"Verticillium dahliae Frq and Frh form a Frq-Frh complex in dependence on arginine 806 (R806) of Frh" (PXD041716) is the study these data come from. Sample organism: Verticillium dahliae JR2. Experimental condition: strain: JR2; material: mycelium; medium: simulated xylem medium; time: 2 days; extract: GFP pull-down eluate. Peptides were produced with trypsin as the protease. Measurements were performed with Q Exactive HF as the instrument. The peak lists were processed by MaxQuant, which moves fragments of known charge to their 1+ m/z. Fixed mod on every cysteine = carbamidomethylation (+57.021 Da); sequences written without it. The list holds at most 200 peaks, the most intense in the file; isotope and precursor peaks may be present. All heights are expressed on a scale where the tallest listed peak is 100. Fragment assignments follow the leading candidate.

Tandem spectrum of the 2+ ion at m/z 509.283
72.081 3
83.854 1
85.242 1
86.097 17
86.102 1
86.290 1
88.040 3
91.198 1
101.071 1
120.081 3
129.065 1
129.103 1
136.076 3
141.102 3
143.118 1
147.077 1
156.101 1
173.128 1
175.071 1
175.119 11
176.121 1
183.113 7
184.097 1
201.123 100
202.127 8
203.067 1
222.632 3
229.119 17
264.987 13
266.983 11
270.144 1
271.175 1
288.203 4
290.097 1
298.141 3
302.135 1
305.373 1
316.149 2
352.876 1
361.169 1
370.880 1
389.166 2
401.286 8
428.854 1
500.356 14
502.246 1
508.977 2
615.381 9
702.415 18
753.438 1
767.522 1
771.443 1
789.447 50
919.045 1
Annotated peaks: 175.119 (y1 +R), 288.203 (y2 +L), 401.286 (y3 +I), 500.356 (y4 +V), 615.381 (y5 +D), 702.415 (y6 +S), 789.447 (y7 +S), 229.119 (b2 +DL), 316.149 (b3 +S), 271.175 (y2-NH3), 771.443 (y7-H2O), 298.141 (b3-H2O), 88.040 (a1), 201.123 (a2), 147.077 (SS-CO internal), 175.071 (SS internal), 203.067 (SD internal), 290.097 (SSD internal), 302.135 (SDV internal), 389.166 (SSDV internal), 72.081 (Imm-V), 86.097 (Imm-L/I), 176.121 (y1 isotope), 202.127 (a2 isotope)
Possible identities:
- DLSSDVILR (prob. 99%)
Elemental formula: C43H76N12O16; Theoretical neutral mass: 1016.5502 Da; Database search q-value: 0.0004; Neutral mass: 1016.551 Da; Stretches of unproven order: D1-L2